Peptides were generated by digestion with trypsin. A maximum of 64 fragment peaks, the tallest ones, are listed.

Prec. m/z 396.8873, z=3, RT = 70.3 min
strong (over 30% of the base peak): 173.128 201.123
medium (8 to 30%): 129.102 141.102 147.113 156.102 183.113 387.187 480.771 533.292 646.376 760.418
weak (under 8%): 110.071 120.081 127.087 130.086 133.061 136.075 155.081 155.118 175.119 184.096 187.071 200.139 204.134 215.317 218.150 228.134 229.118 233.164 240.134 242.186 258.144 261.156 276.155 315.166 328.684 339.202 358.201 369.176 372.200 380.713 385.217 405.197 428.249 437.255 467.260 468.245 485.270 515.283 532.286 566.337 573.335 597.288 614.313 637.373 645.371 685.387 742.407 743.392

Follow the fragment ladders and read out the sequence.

For the precursor at m/z 396.8873 in charge state 3+, the neutral mass is 1187.640 Da.

y ladder (C-terminus first), start = water + proton (19.018):
y1 147.113: +128.095 = K
y2 276.155: +129.042 = E
y3 405.197: +129.042 = E
y4 533.292: +128.095 = K
y5 646.376: +113.084 = L/I
y6 760.418: +114.042 = N
Beyond the last y ion, up to the whole peptide (MH+): 428.23 = residues not identified by this step

Combined: {428.23}NLKEEK. These steps give only the mass of each gap. Leu and Ile weigh the same, so both are written L.

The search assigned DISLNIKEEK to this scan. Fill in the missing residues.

- DISL: calculated 428.227, observed 428.23
The whole peptide comes to 1187.640 Da, against 1187.640 measured.

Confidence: 0.99
Assigned peaks:
ion	m/z
y1-H2O	129.102
y1-NH3	130.086
y1	147.113
internal-LN-CO	200.139
a2	201.123
internal-LN	228.134
b2	229.118
internal-IK	242.186
y2-H2O	258.144
y2	276.155
internal-SLN	315.166
y6-NH3++	372.200
y6++	380.713
y3-H2O	387.187
y3	405.197
y7-H2O++	428.249
y7++	437.255
y8++	480.771
internal-NIKE	485.270
y4-H2O	515.283
y4	533.292
y5	646.376
y6-H2O	742.407
y6-NH3	743.392
y6	760.418